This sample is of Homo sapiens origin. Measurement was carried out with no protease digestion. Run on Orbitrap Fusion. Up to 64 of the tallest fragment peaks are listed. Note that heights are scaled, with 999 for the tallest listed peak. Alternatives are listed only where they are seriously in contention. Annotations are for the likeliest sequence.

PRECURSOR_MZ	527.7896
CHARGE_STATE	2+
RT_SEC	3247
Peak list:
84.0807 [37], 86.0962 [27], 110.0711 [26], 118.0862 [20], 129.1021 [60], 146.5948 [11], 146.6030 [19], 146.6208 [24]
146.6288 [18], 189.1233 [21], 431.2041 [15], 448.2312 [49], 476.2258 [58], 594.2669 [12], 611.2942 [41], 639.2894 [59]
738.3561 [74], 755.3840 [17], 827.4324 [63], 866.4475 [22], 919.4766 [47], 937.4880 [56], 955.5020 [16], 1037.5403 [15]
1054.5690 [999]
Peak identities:
118.0862: y1
189.1233: y2
476.2258: b4
639.2894: b5
738.3561: b6
866.4475: b7
937.4880: b8
919.4766: b8-H2O
448.2312: a4
611.2942: a5
1054.5690: precursor
84.0807: K-NH3 immonium
86.0962: L/I immonium
110.0711: H immonium
ID: [Gln->pyro-Glu]-QLNHYVKAV
Conf.: 0.99
Mods: cyclisation to pyroglutamate on the N-terminus
Monoisotopic mass: 1053.5607 Da
Bonds covered: 5 of 8
Protein match: E3 SUMO-protein ligase NSE2 (NSMCE2, Q96MF7)
Position in protein: 74-82
Observed mass: 1053.565 Da
Residues the ladder does not order: Q1-H4